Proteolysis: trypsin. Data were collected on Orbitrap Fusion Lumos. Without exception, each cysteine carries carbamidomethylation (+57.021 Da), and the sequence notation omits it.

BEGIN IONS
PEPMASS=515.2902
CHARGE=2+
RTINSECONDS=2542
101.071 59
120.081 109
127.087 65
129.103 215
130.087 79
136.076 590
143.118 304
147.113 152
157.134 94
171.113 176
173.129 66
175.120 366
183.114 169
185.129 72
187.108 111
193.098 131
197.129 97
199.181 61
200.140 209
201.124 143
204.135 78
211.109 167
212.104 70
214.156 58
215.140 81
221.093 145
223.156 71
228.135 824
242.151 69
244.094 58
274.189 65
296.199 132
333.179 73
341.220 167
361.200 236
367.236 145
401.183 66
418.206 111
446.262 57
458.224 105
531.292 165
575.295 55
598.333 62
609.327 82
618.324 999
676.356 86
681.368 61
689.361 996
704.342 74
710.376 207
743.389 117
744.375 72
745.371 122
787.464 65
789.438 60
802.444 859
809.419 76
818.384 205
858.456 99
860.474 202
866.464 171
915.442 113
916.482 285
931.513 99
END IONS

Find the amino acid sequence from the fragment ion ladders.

At charge 2+, a precursor m/z of 515.2902 gives a neutral mass of 1028.566 Da.

Reading from the C-terminal end, the y series starts at water plus a proton (19.018):
y1 175.120: +156.102 = R
y3 418.206: +243.086 = possibly D + Q, or E + N, or G + W (order not shown)
y4 531.292: +113.086 = L/I
y5 618.324: +87.032 = S
y6 689.361: +71.037 = A
y7 802.444: +113.083 = L/I
y8 916.482: +114.038 = N
The whole peptide (MH+) lies 113.09 above the last y ion, matching L/I

The b ions, taken from the N-terminus, build up from a proton (1.007):
b2 228.135: +227.128 = possibly A + R, or L/I + N, or Q + V (order not shown)
b3 341.220: +113.085 = L/I

From these steps alone: LNLASL[243.086]R. L = Leu or Ile.

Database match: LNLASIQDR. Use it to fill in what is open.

QD accounts for the 243.086 gap (calc. 243.086).
The peptide's calculated mass is 1028.561 Da.

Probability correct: 0.99
Peak assignments: 618.324 (y5), 689.361 (y6), 802.444 (y7), 228.135 (b2), 175.120 (y1), 916.482 (y8), 200.140 (a2), 183.114 (SI-18 internal), 211.109 (b2-17), 341.220 (b3), 531.292 (y4), 201.124 (SI internal), 418.206 (y3), 157.134 (LA-28 internal), 185.129 (LA internal), 242.151 (IQ internal), 401.183 (y3-17), 173.129 (SI-28 internal), 101.071 (imm. Q), 214.156 (IQ-28 internal), 244.094 (QD internal)